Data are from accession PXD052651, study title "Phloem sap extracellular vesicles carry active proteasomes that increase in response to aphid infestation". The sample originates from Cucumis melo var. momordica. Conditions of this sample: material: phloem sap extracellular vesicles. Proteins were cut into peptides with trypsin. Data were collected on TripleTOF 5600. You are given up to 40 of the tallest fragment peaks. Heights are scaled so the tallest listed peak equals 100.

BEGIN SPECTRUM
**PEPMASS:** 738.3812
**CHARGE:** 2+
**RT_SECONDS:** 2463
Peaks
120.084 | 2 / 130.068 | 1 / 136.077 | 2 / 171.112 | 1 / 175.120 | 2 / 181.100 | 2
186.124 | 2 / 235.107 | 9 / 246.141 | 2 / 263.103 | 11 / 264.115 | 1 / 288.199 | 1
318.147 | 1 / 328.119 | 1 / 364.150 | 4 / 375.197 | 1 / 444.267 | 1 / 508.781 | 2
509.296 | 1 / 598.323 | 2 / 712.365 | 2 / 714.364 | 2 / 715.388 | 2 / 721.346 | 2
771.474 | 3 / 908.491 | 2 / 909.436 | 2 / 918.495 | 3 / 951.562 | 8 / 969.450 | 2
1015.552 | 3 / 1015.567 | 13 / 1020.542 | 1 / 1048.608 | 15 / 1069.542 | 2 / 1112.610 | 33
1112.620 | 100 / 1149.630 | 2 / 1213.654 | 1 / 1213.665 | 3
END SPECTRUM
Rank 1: DFTPPM(ox)LQELLR
Est. probability: 0.99
Runners-up: n/a
Modifications: oxidation on M6
Chemical formula: C66H106N16O20S
Error: -0.8 ppm
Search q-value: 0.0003
Matched peaks: 175.120 [y1], 235.107 [a2], 263.103 [b2], 288.199 [y2], 364.150 [b3], 598.323 [y10-H2O^2+], 771.474 [y6], 918.495 [y7], 951.562 [y8-CH4SO], 1015.567 [y8], 1112.610 [y9], 1213.665 [y10]